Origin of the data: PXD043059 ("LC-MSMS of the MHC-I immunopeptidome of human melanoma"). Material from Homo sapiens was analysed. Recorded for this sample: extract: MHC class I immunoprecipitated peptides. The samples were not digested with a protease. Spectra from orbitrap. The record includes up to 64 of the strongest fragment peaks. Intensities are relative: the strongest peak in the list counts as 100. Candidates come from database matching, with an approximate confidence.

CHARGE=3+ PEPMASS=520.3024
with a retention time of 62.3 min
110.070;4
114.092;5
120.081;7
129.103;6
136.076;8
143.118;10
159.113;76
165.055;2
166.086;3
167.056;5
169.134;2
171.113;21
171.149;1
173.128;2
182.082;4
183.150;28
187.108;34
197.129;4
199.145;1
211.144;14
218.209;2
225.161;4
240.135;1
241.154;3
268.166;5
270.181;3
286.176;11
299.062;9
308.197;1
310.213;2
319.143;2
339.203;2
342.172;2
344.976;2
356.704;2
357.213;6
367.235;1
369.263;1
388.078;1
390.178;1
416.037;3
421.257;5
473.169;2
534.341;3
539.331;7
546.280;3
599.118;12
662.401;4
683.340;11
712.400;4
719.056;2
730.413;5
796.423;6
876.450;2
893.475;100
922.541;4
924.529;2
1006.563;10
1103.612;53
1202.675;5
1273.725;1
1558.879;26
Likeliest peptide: SVVAVPLPLHRAHY
Chance of being right: 0.98
Modified residues: none
Formula: C73H115N21O17
Calculated monoisotopic mass: 1557.8780 Da
Mass error: +4.7 ppm
Intensity explained: 81%
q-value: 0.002
Neutral mass: 1557.885 Da
Labelled peaks:
110.07 imm. H
136.08 imm. Y
143.12 internal VA-CO
159.11 a_2
169.13 internal VP-CO
171.11 internal VA
171.15 internal VV-CO
182.08 y_1
183.15 internal PL-CO
187.11 b_2
197.13 internal VP
199.15 internal VV
211.14 internal PL
268.17 b_3-H2O
270.18 internal VVA
286.18 b_3
308.20 internal PLP
310.21 internal VPL
319.14 y_2
339.20 b_4-H2O
342.17 y_5 2+
357.21 b_4
367.24 internal VAVP
390.18 y_3
546.28 y_4
683.34 y_5
712.40 internal PLHRAH
796.42 y_6
876.45 y_7-NH3
893.48 y_7
1006.56 y_8
1103.61 y_9
1202.68 y_10
1273.73 y_11
1558.88 precursor